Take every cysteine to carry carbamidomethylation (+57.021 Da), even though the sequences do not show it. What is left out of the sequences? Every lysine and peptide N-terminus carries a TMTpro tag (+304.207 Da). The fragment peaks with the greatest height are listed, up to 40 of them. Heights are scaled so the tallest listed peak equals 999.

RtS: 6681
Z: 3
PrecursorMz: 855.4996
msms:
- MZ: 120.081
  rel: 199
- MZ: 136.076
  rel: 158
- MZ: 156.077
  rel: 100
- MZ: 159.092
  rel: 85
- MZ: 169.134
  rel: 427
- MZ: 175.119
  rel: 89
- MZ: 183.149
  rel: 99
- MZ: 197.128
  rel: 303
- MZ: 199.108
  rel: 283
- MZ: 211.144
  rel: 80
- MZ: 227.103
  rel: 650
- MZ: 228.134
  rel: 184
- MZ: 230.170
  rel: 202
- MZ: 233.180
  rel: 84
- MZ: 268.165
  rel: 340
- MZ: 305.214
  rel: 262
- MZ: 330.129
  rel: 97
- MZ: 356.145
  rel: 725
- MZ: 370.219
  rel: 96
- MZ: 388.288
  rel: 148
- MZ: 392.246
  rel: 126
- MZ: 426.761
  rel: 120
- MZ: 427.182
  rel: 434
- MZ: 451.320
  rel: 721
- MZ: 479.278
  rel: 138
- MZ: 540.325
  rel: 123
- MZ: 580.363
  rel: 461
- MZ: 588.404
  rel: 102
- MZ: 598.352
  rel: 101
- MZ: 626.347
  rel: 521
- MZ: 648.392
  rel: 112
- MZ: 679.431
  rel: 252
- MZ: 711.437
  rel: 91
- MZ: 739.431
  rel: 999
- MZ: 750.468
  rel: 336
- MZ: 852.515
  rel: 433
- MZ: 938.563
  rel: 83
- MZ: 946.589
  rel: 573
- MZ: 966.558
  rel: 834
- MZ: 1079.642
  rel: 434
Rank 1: SSFLLNLPEEAIPVAVEK
Conf.: 0.99
Mods: only the fixed ones
Theoretical neutral mass: 2563.4758 Da
Mass error: +0.4 ppm
Matched intensity: 88%
Backbone bonds with an ion: 12 of 17
Labelled peaks: y1 (451.32) | y2 (580.36) | y3 (679.43) | y4 (750.47) | y6 (946.59) | b1 (392.25) | b2 (479.28) | b3 (626.35) | b4 (739.43) | b5 (852.52) | b6 (966.56) | b7 (1079.64) | a3 (598.35) | a4 (711.44) | a6 (938.56) | internal PV-CO (169.13) | internal LP-CO (183.15) | internal PV (197.13) | internal PE-CO (199.11) | internal LP (211.14) | internal PE (227.10) | internal LN (228.13) | internal PVA (268.17) | internal EEA (330.13) | internal PEE (356.15) | internal PEEA (427.18) | immonium F (120.08) | cleaved tag (305.21)

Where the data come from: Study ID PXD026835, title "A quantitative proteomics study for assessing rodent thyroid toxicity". This sample is of Rattus norvegicus origin. Sample details: strain: Wistar (RjHan:WI), male; material: liver; fraction: 2. The protein sample was treated with trypsin for digestion. Fragment spectra were generated by HCD and measured on Q Exactive HF.